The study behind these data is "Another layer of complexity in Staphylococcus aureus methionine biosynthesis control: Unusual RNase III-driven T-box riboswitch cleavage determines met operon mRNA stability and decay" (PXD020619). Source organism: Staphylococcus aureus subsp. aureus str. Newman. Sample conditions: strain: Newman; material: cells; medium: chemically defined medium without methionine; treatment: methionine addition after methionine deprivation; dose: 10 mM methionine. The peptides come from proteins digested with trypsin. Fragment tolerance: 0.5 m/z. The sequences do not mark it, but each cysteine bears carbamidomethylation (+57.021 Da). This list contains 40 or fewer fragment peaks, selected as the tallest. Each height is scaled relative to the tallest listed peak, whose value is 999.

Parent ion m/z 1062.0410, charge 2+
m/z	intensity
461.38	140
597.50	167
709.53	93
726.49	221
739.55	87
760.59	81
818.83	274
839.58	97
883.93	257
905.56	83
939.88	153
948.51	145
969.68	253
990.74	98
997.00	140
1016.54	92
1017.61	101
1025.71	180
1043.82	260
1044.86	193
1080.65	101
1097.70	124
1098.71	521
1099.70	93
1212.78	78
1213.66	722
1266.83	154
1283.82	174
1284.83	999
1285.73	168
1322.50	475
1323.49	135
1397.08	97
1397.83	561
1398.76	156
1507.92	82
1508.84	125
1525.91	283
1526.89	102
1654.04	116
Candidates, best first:
#1 INELQQLADENEEK[Label:13C(6)15N(2)]YLR[Label:13C(6)15N(4)]: 0.99
PTMs: a heavy SILAC label on K14 and a heavy SILAC label on R17; Formula: C78[13C]12H145N19[15N]6O33; Monoisotopic mass: 2122.0661 Da; Precursor mass error: +0.6 ppm; Matched intensity: 64%; Bonds covered: 10 of 16; Neutral mass: 2122.067 Da
Assigned peaks:
| m/z | ion |
|---|---|
| 461.38 | y3 |
| 597.50 | y4 |
| 709.53 | b6-NH3 or y5-NH3 |
| 726.49 | b6 or y5 |
| 839.58 | b7 |
| 948.51 | y15++ |
| 969.68 | y7 |
| 1025.71 | b9 |
| 1080.65 | y8-H2O |
| 1098.71 | y8 |
| 1099.70 | y8 M+1 |
| 1213.66 | y9 |
| 1266.83 | y10-H2O |
| 1284.83 | y10 |
| 1285.73 | y10 M+1 |
| 1397.83 | y11 |
| 1398.76 | y11 M+1 |
| 1507.92 | y12-H2O |
| 1508.84 | b13-H2O or y12-NH3 |
| 1525.91 | y12 |
| 1654.04 | y13 |